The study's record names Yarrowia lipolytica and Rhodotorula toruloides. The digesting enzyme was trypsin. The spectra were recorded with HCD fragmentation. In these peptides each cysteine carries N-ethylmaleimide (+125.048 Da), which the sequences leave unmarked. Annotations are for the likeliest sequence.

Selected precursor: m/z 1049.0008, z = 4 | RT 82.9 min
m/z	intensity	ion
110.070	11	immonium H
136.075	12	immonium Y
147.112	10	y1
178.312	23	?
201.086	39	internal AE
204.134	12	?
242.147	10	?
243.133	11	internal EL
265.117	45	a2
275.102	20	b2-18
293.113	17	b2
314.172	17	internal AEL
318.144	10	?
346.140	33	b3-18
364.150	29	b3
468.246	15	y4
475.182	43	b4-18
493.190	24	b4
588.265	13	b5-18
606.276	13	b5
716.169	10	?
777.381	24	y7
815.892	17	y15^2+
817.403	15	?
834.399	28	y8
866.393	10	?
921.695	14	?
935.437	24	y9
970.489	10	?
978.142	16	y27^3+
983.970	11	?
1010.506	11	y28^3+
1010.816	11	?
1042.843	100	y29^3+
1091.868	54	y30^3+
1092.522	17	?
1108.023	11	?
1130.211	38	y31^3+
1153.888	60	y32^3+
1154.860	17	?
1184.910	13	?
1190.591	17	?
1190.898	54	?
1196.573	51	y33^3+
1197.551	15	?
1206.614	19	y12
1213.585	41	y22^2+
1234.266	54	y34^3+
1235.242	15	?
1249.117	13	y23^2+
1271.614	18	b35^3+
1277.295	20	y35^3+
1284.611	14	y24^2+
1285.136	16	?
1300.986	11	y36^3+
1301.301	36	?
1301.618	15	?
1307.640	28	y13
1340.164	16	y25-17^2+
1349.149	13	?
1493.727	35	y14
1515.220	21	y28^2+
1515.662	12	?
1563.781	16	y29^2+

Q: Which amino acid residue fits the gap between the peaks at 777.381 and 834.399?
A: The match is glycine (G): gap 57.018, residue mass 57.021.

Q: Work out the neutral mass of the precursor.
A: Computed: 4191.974 Da. Method: (m/z − 1.00728) × 4.

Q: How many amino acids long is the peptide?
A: 38 amino acid residues.

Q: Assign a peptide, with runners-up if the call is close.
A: EYAELQADFPPHVQAAPDENNLLHWTGTITGPPDSAYK
Posterior probability: 99%

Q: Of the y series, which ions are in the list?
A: y1, y4, y7, y8, y9, y12, y13, y14, y15, y22, y23, y24, y27, y28, y29, y30, y31, y32, y33, y34, y35 and y36.

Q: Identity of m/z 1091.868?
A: It is y30^3+ at m/z 1091.868: the last 30 residues (FPPHVQAAPDENNLLHWTGTITGPPDSAYK), charge 3+.

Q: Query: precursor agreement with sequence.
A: theoretical_mz=1049.0026; error=-1.7 ppm.

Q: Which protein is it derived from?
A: E2 ubiquitin-conjugating enzyme (AAT19DRAFT_15546, A0A2T0A7K9, Rhodotorula toruloides), residues 11 to 48; the same sequence is also encoded elsewhere (other genes: 2).